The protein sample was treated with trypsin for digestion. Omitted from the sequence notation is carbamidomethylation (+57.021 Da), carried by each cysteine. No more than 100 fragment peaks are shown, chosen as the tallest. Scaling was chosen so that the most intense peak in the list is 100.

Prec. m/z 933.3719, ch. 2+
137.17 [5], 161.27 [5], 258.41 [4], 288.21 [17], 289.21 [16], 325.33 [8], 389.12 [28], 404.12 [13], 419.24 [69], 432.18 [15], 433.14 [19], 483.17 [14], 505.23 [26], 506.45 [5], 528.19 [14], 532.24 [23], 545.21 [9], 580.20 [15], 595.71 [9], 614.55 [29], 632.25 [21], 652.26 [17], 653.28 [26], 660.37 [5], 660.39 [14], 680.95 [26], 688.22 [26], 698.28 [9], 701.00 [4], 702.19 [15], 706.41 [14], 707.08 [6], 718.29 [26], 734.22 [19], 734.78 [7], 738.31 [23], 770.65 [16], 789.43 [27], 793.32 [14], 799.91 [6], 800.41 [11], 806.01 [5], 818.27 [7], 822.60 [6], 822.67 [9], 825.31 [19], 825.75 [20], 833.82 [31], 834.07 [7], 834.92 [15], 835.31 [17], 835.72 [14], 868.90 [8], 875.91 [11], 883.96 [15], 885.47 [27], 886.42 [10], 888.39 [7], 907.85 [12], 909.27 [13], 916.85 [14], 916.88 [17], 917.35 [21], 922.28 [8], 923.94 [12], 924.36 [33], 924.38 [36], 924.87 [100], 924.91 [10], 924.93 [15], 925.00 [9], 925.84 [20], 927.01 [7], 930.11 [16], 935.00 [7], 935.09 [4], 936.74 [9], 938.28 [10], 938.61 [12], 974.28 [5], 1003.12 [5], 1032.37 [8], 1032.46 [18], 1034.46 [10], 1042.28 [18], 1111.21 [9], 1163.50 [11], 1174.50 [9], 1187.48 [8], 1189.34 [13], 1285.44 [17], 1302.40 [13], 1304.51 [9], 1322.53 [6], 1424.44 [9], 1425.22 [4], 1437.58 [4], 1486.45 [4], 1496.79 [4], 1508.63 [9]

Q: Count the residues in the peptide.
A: 14 residues.

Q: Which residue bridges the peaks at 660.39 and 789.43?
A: The gap is 129.04, which matches glutamate (E), residue mass 129.04.

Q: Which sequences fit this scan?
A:
#1 QACANCEY[+79.9663]ELQMLR	almost certain

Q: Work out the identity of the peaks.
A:
y2: 288.21
y3: 419.24
y5: 660.39
y6: 789.43
y7: 1032.46
y10²⁺: 718.29
y12²⁺: 833.82
b5: 545.21
y9-NH3: 1304.51
y9-H2O²⁺: 652.26
y12-NH3²⁺: 825.31
b5-NH3: 528.19
b6-NH3: 688.22
b9-NH3: 1189.34
b10-NH3: 1302.40
precursor-H2O²⁺: 924.36
precursor-NH3²⁺: 924.87

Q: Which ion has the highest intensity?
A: Peak at m/z 924.87, assigned precursor-NH3²⁺: the whole peptide after loss of ammonia.

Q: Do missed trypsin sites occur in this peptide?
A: There are none.

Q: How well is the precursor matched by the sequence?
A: theoretical_mz=933.3726; error=-0.8 ppm.

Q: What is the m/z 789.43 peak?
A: m/z 789.43 represents y6, namely the last 6 residues (ELQMLR), charge 1+.